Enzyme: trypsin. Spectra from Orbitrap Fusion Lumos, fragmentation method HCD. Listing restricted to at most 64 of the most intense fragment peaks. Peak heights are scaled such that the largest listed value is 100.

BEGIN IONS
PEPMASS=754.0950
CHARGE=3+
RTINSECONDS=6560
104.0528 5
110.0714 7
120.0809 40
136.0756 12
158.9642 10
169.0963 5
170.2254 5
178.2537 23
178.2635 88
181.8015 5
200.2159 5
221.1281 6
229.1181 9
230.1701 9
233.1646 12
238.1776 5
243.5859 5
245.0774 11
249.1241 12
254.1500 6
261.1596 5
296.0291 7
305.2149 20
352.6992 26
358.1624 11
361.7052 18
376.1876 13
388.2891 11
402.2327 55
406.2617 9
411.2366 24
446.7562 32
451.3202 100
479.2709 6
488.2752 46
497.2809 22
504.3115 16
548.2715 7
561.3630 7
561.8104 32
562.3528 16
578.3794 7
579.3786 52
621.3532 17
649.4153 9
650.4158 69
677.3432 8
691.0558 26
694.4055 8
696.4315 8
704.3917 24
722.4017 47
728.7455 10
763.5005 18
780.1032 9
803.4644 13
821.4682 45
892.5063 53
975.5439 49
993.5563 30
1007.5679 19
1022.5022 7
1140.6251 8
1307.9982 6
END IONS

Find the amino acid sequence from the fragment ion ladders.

In neutral form, the 3+ precursor at m/z 754.0950 has a mass of 2259.263 Da.

We read the y series from the C-terminus, starting from water plus a proton (19.018):
y1 451.3202: +432.3024 = K(+304.21)
y2 579.3786: +128.0584 = Q
y3 650.4158: +71.0372 = A
y4 763.5005: +113.0847 = L/I
y6 1007.5679: +244.0674 = a gap that fits D + E (order open)
The last y ion falls 1252.70 short of MH+, which corresponds to a gap of unknown composition

b series (read from the N-terminus; start 1.007, a proton):
b1 406.2617: +405.2544 = T with the terminal +304.21
b3 621.3532: +215.0915 = a gap that fits N + T, or Q + S (order open)
b4 722.4017: +101.0485 = T
b5 821.4682: +99.0665 = V
b6 892.5063: +71.0381 = A
b7 993.5563: +101.0500 = T
b8 1140.6251: +147.0688 = F

Between the cleavages of b 1140.6251 and y 1007.5679, by the precursor mass: 113.08 = L/I

Partial sequence: [TMTpro]-T[gap 215.0915]TVATFL[gap 244.0674]LAQK[TMTpro]. L stands for leucine or isoleucine, which have the same mass.

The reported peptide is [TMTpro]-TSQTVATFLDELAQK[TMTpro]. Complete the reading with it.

- SQ: calculated 215.091, observed 215.0915
- DE: calculated 244.070, observed 244.0674
Its calculated mass is 2259.261 Da, and the precursor gives 2259.263.

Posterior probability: 99%
Identified fragments: 120.0809 = imm F, 221.1281 = TF-CO internal, 229.1181 = LD internal, 233.1646 = FL-CO internal, 245.0774 = DE internal, 249.1241 = TF internal, 261.1596 = FL internal, 305.2149 = intact tag, 358.1624 = LDE internal, 376.1876 = FLD internal, 406.2617 = b1, 451.3202 = y1, 562.3528 = y2-NH3, 579.3786 = y2, 621.3532 = b3, 650.4158 = y3, 694.4055 = a4, 704.3917 = b4-H2O, 722.4017 = b4, 763.5005 = y4, 803.4644 = b5-H2O, 821.4682 = b5, 892.5063 = b6, 975.5439 = b7-H2O, 993.5563 = b7, 1007.5679 = y6, 1140.6251 = b8